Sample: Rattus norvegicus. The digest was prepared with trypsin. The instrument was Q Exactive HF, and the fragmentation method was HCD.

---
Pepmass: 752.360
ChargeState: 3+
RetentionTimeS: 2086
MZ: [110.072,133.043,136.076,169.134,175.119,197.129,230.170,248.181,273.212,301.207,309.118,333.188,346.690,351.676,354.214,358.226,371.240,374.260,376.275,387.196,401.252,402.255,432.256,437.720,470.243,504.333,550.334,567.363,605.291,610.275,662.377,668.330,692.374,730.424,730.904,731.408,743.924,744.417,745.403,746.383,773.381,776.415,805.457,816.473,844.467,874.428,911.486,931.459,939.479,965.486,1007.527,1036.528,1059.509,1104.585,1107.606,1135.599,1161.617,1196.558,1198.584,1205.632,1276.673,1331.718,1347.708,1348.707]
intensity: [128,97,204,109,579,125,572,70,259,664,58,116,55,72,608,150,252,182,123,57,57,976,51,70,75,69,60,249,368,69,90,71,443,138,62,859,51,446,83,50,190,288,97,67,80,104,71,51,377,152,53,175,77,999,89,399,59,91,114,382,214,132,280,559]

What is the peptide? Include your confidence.
- [TMT6plex]-TC[Carbamidomethyl]NPATGQC[Carbamidomethyl]AC[Carbamidomethyl]LPYVTGR 99%

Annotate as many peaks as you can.
133.043 imm C(cam), 136.076 imm Y, 175.119 y1, 230.170 tag ion, 333.188 y3, 346.690 y6^2, 432.256 y4, 605.291 b3, 692.374 y6, 773.381 b5, 805.457 y7, 874.428 b6, 931.459 b7, 965.486 y8, 1036.528 y9, 1059.509 b8, 1196.558 y10

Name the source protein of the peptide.
Laminin subunit gamma 3 (Lamc3, A0ABK0LIN4), residues 941 to 958; number of other genes with the same peptide: 1.

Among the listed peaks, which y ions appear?
y1, y3, y4, y6, y7, y8, y9 and y10.